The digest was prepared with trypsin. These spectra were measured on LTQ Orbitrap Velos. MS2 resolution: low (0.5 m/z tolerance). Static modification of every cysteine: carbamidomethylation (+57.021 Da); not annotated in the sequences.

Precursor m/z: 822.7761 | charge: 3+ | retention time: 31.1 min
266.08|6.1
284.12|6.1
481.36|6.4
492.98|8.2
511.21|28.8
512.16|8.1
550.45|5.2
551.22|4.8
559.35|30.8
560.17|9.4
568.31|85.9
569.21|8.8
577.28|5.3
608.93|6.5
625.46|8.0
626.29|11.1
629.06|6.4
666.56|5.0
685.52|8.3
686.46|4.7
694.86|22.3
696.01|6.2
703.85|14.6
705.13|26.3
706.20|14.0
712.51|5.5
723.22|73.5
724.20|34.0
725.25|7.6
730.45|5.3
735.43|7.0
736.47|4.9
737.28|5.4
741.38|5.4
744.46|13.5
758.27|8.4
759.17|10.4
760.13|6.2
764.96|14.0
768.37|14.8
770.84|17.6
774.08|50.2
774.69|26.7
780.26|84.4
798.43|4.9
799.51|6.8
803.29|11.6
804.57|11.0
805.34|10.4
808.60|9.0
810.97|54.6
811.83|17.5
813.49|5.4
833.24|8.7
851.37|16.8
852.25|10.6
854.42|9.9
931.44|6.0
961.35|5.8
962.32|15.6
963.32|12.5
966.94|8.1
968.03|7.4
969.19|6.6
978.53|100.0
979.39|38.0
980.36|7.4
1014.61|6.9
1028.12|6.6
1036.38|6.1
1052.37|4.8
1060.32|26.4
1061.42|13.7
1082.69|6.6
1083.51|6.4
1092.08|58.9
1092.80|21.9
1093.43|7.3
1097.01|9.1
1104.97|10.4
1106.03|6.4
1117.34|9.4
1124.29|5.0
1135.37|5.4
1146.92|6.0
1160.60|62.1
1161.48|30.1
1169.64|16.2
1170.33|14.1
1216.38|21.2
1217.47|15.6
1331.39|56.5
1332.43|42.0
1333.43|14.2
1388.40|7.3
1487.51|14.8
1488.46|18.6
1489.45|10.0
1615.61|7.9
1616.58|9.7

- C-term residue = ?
  It is lysine (K).

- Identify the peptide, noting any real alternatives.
  GVTYLLRQEGVDGVQKPDVQHK
How sure: secure
Other possibilities: n/a

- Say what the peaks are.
  284.12 [y2+], 511.21 [y4+], 626.29 [y5+], 723.22 [y6+], 851.37 [y7+], 979.39 [y8+], 1135.37 [y10+], 568.31 [y10++], 703.85 [y13++], 768.37 [y14++], 966.94 [y17++], 1104.97 [y19++], 770.84 [y20+++], 803.29 [b7+], 931.44 [b8+], 559.35 [b10++], 608.93 [b11++], 1487.51 [b14+], 744.46 [b14++], 1615.61 [b15+], 808.60 [b15++], 978.53 [b18++], 1028.12 [b19++], 1092.08 [b20++], 1160.60 [b21++], 774.08 [b21+++], 266.08 [y2-H2O+], 705.13 [y6-H2O+], 833.24 [y7-H2O+], 961.35 [y8-H2O+], 962.32 [y8-NH3+], 735.43 [b14-H2O++], 694.86 [b13++ or y13-H2O++], 512.16 [y4+ 13C], 724.20 [y6+ 13C], 852.25 [y7+ 13C], 980.36 [y8+ 13C], 1616.58 [b15+ 13C]

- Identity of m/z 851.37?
  The m/z 851.37 peak is y7+, meaning the last 7 residues (KPDVQHK), charge 1+.

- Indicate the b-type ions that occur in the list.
  b7, b8, b10, b11, b14, b15, b18, b19, b20 and b21.

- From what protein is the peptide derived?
  Alpha-1B-glycoprotein (A1bg, Q19LI2), residues 159 to 180.

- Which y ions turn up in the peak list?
  y2, y4, y5, y6, y7, y8, y10, y13, y14, y17, y19 and y20.